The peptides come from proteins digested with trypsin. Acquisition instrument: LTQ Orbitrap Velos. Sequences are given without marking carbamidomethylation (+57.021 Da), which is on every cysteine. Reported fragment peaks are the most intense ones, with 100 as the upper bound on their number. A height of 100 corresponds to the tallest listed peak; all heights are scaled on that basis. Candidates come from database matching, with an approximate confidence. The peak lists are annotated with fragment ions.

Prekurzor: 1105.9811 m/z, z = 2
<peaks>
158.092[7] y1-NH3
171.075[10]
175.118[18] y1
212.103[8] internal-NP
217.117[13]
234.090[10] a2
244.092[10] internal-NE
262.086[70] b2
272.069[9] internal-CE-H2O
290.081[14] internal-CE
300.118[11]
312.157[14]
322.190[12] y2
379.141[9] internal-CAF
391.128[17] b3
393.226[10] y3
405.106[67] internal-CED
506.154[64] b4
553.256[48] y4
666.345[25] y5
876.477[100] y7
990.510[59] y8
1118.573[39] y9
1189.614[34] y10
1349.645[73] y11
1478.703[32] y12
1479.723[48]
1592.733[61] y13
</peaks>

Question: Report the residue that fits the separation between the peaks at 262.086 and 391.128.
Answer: The match is glutamate (E): gap 129.042, residue mass 129.043.

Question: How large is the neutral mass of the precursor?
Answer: Mass (neutral) 2209.948 Da, computed as (m/z − 1.00728) × 2.

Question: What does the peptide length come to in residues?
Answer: Its length is 18 residues.

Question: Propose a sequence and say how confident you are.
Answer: TCEDINECAQNPLLCAFR
Reliability: 0.99

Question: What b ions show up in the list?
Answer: b2, b3 and b4.

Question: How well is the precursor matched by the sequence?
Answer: m/z calculated: 1105.9850. Resulting error: -3.5 ppm.